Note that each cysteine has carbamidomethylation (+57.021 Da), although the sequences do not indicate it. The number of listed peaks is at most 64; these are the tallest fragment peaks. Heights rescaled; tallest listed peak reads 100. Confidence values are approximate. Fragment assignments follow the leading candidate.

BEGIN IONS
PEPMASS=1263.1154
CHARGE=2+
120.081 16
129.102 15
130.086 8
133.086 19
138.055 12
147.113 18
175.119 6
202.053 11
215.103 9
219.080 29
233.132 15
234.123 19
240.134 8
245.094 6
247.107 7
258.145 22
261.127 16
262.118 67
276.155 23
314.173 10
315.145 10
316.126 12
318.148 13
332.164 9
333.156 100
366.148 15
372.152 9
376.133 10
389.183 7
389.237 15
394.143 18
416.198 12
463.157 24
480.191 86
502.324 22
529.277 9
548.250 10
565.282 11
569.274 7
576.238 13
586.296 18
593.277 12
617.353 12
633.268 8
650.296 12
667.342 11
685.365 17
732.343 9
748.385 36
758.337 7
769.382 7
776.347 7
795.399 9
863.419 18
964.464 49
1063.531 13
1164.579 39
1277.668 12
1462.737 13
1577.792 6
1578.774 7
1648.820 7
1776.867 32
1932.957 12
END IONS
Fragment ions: 120.081 [Imm-F]; 129.102 [y1-H2O]; 130.086 [y1-NH3]; 147.113 [y1]; 219.080 [int. AM(ox)]; 233.132 [int. M(ox)I-CO]; 234.123 [a2]; 245.094 [b2-NH3]; 258.145 [y2-H2O]; 261.127 [int. M(ox)I]; 262.118 [b2]; 276.155 [y2]; 315.145 [b3-H2O]; 316.126 [b3-NH3]; 318.148 [int. M(ox)IG]; 332.164 [int. AM(ox)I]; 333.156 [b3]; 366.148 [int. FAM(ox)]; 372.152 [int. ADGQ]; 389.183 [int. AM(ox)IG]; 389.237 [y3]; 480.191 [b4]; 502.324 [y4]; 529.277 [b5-CH4SO]; 565.282 [a5]; 586.296 [b6-CH4SO]; 593.277 [b5]; 617.353 [y5]; 633.268 [b6-NH3]; 650.296 [b6]; 685.365 [b7-CH4SO]; 732.343 [b7-NH3]; 748.385 [y6]; 863.419 [y7]; 964.464 [y8]; 1063.531 [y9]; 1164.579 [y10]; 1277.668 [y11]; 1462.737 [y13]; 1648.820 [y15]; 1776.867 [y17]; 1932.957 [y19]
Candidate peptides:
1. NFAM(ox)IGVGAADGQITVTDMDLIEK (99%)
Mods: oxidation on M4
Elemental formula: C108H177N27O38S2
Calculated mass: 2524.2189 Da
Precursor mass error: -1.1 ppm
Observed mass: 2524.216 Da
Order taken from the database: N1-F2, G8-A9, A10-D11, G12-Q13

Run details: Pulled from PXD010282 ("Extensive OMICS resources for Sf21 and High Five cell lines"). Species in the dataset: Spodoptera frugiperda and Trichoplusia ni. Digestion protease: trypsin. Processing: isotope clusters collapsed and converted to charge 1; other peaks left as measured.